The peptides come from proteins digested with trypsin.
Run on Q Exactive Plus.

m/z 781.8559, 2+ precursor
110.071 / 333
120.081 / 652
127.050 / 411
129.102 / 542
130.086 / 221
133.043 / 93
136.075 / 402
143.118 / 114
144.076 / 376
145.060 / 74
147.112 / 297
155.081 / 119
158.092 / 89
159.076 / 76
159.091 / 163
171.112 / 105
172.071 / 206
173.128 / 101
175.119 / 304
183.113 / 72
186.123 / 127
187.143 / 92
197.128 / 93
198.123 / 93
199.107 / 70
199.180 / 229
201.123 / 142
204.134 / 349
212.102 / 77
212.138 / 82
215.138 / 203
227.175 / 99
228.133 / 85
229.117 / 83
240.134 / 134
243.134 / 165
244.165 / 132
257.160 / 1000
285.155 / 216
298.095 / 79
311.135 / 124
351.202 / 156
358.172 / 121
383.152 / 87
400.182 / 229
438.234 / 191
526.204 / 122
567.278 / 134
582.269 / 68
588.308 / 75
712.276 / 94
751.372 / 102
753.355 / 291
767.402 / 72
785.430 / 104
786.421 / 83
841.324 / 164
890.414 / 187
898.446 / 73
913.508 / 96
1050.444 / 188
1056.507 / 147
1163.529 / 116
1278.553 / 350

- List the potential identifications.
  (cam)-NIDIC(cam)HWESFGK, probability 85%

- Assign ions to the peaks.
  147.112,y1
204.134,y2
351.202,y3
438.234,y4
567.278,y5
753.355,y6
890.414,y7
1050.444,y8
1163.529,y9
582.269,y9++
1278.553,y10
172.071,b1
285.155,b2
400.182,b3
129.102,y1-H2O
130.086,y1-NH3
186.123,y2-H2O
383.152,b3-NH3
144.076,a1
257.160,a2
201.123,internal-ID-CO
229.117,internal-ID
298.095,internal-C(cam)H
526.204,internal-DIC(cam)H
110.071,H immonium
120.081,F immonium
133.043,C(cam) immonium
159.091,W immonium

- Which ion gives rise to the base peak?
  The m/z 257.160 peak is a2, meaning the first 2 residues (NI), charge 1+, minus CO.

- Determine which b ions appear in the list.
  b1, b2 and b3.